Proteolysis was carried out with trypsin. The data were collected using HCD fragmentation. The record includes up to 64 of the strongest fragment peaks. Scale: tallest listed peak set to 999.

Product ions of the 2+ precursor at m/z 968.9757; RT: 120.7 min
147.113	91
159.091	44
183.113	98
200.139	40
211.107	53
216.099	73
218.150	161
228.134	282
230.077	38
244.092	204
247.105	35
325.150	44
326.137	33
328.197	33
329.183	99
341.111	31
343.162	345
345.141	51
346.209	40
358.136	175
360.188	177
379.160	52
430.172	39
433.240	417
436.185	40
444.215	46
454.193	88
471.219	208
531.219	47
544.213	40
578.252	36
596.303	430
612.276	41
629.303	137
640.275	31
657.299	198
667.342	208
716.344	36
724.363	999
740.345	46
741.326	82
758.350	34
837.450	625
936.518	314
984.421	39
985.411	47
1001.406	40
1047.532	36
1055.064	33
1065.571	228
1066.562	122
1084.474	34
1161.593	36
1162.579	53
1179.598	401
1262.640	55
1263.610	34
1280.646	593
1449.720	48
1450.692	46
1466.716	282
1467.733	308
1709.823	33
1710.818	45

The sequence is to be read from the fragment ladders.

At charge 2+, a precursor m/z of 968.9757 gives a neutral mass of 1935.937 Da.

The y series goes from the C-terminus, and its starting value is water plus a proton (19.018):
y1 147.113: +128.095 = K
y2 218.150: +71.037 = A
y3 346.209: +128.059 = Q
y4 433.240: +87.031 = S
y5 596.303: +163.063 = Y
y6 667.342: +71.039 = A
y7 724.363: +57.021 = G
y8 837.450: +113.087 = L/I
y9 936.518: +99.068 = V
y11 1179.598: +243.080 = a gap (could be D + Q, or E + N, in either order)
y12 1280.646: +101.048 = T
y13 1466.716: +186.070 = W
From the end of the y ladder to the whole peptide (MH+): 470.23 = residues not identified by this step

In the b series, reading runs from the N-terminus and begins at a proton (1.007):
b2 228.134: +227.127 = a gap (could be A + R, or L/I + N, or Q + V, in either order)
b3 343.162: +115.028 = D
b4 471.219: +128.057 = Q
b5 657.299: +186.080 = W
b6 758.350: +101.051 = T

The steps fix {227.127}DQWT{243.080}VLGAYSQAK, where a mass stands for residues that they leave open. Read L as L or I.

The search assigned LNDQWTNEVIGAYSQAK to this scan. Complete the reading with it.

- LN: calculated 227.127, observed 227.127
- NE: calculated 243.086, observed 243.080
Peptide mass: 1935.933 Da (calculated).

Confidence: confident, 99%
Fragment assignments: 147.113: y1; 159.091: immonium W; 200.139: a2; 211.107: b2-NH3; 216.099: int. TN; 218.150: y2; 228.134: b2; 230.077: int. ND; 244.092: int. DQ; 325.150: b3-H2O; 326.137: b3-NH3; 328.197: y3-H2O; 329.183: y3-NH3; 343.162: b3; 345.141: int. TNE; 346.209: y3; 358.136: int. NDQ; 379.160: int. YSQ; 430.172: int. DQW; 433.240: y4; 454.193: b4-NH3; 471.219: b4; 531.219: int. DQWT; 544.213: int. NDQW; 596.303: y5; 629.303: a5; 640.275: b5-NH3; 657.299: b5; 667.342: y6; 724.363: y7; 740.345: b6-H2O; 741.326: b6-NH3; 758.350: b6; 837.450: y8; 936.518: y9; 1161.593: y11-H2O; 1162.579: y11-NH3; 1179.598: y11; 1262.640: y12-H2O; 1263.610: y12-NH3; 1280.646: y12; 1466.716: y13; 1709.823: y15; 1710.818: y15 iso1